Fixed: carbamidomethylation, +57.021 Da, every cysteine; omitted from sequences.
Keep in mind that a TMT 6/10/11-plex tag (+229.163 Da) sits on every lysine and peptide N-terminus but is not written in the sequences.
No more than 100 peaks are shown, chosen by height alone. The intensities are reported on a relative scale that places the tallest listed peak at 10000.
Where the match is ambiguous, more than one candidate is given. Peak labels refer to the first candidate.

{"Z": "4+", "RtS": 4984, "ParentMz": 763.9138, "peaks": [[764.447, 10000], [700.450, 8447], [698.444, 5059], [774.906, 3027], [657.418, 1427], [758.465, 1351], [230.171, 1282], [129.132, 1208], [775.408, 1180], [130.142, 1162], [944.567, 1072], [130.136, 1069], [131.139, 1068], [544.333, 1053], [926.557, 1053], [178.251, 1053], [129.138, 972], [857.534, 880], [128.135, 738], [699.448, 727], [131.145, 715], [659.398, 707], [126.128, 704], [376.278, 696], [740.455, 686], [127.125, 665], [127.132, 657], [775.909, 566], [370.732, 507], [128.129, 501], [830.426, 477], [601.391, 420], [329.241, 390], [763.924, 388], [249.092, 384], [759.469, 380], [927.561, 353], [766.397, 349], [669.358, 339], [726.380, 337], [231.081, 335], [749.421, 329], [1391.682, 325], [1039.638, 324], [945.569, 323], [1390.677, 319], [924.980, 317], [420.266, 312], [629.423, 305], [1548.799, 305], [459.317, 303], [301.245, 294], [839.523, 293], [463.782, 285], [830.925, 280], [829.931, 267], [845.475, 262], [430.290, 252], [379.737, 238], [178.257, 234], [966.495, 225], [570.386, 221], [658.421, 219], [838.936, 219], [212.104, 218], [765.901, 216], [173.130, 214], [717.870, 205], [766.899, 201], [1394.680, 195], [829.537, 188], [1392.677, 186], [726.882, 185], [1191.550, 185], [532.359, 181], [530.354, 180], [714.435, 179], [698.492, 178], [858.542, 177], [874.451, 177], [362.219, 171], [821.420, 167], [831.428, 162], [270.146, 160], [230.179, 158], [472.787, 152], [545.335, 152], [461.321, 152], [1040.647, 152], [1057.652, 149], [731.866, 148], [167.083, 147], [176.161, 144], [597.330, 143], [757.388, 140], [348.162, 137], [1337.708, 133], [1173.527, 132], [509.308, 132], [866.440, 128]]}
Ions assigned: y12++ = 774.91 | b4 = 657.42 | b5 = 758.47 | cleaved tag = 230.17 | reporter = 129.13 | y12++ isotope = 775.41 | reporter = 130.14 | b7 = 944.57 | reporter = 130.14 | reporter = 131.14 | b3 = 544.33 | b7-H2O = 926.56 | reporter = 129.14 | b6 = 857.53 | reporter = 128.14 | reporter = 131.15 | y4 = 659.40 | reporter = 126.13 | y1 = 376.28 | b5-H2O = 740.46 | reporter = 127.13 | reporter = 127.13 | y12++ 2nd isotope = 775.91 | reporter = 128.13 | y13-NH3++ = 830.43 | b1 = 329.24 | b5 isotope = 759.47 | b7-H2O isotope = 927.56 | y12-NH3++ = 766.40 | y10++ = 669.36 | y11++ = 726.38 | b8-H2O = 1039.64 | b7 isotope = 945.57 | y15++ = 924.98 | a4 = 629.42 | y12 = 1548.80 | a1 = 301.25 | b6-H2O = 839.52 | y13-NH3++ isotope = 830.93 | y13-H2O++ = 829.93 | b2 = 430.29 | b4 isotope = 658.42 | y13++ = 838.94 | y12-H2O++ = 765.90 | y11-NH3++ = 717.87 | y12-NH3++ isotope = 766.90 | a6 = 829.54 | y11++ isotope = 726.88 | b6 isotope = 858.54 | y14++ = 874.45 | y13-NH3++ 2nd isotope = 831.43 | b3 isotope = 545.34 | b8-H2O isotope = 1040.65 | b8 = 1057.65 | y8++ = 597.33 | internal SIM(+15.99) = 348.16 | y10 = 1337.71
Top hit: VTNLTVSIM(+15.99)TAQPNGSTYNRPGEK
Assignment confidence: 99%
Could also be: none found
Elemental formula: C125[13C]8H220N34[15N]2O43S; Calculated monoisotopic mass: 3051.6065 Da; Explained intensity: 49%; Bond coverage: 17 of 23; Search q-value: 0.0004; Protein: FlgN family protein (Dhaf_4196, B8FTW1); Location: 122-145; Species: Desulfitobacterium hafniense; Observed mass: 3051.626 Da

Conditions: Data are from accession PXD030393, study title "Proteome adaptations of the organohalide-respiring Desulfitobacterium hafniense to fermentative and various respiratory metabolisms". Sample: Desulfitobacterium hafniense DCB-2. Sample details: strain: DCB-2; material: cells; extract: OFF-Gel peptide fraction; fraction: 12. Digestion was done with trypsin. Instrument used: Orbitrap Fusion Lumos. Fragmentation used: HCD.